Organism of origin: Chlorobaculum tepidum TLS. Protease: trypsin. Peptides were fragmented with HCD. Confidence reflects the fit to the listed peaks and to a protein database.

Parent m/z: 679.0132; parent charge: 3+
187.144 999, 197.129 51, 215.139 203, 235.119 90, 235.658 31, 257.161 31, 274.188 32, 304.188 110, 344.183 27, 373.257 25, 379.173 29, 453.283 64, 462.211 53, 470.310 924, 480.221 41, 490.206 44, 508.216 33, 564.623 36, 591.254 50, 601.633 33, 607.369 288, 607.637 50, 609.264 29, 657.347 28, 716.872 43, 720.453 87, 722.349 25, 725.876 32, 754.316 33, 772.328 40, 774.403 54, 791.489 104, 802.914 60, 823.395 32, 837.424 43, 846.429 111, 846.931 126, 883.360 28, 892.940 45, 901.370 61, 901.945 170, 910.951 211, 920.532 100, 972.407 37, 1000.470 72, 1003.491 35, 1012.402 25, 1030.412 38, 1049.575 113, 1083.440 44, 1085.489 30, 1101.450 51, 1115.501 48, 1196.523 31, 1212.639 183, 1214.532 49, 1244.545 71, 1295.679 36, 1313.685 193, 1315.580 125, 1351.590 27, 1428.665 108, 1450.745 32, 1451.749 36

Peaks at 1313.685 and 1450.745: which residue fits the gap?
It works out to 137.060, which fits histidine (H) (residue mass 137.059).

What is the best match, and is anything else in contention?
1. TIESGPHTYEEALHPVVR (confident)

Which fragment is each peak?
m/z 187.144: a2
m/z 197.129: b2-H2O
m/z 215.139: b2
m/z 235.119: int PH
m/z 235.658: y4++
m/z 257.161: y2-NH3
m/z 274.188: y2
m/z 304.188: y5++
m/z 344.183: b3
m/z 373.257: y3
m/z 379.173: int SGPH
m/z 453.283: y4-NH3
m/z 470.310: y4
m/z 564.623: y15+++
m/z 607.369: y5
m/z 607.637: y16+++
m/z 657.347: y11++
m/z 716.872: y12-H2O++
m/z 720.453: y6
m/z 722.349: b7
m/z 725.876: y12++
m/z 774.403: y13++
m/z 791.489: y7
m/z 802.914: y14++
m/z 823.395: b8
m/z 837.424: y15-H2O++
m/z 846.429: y15++
m/z 846.931: y15++ isotope
m/z 901.945: y16-H2O++
m/z 910.951: y16++
m/z 920.532: y8
m/z 1049.575: y9
m/z 1115.501: b10
m/z 1212.639: y10
m/z 1244.545: b11
m/z 1295.679: y11-H2O
m/z 1313.685: y11
m/z 1315.580: b12
m/z 1428.665: b13
m/z 1450.745: y12
m/z 1451.749: y12 isotope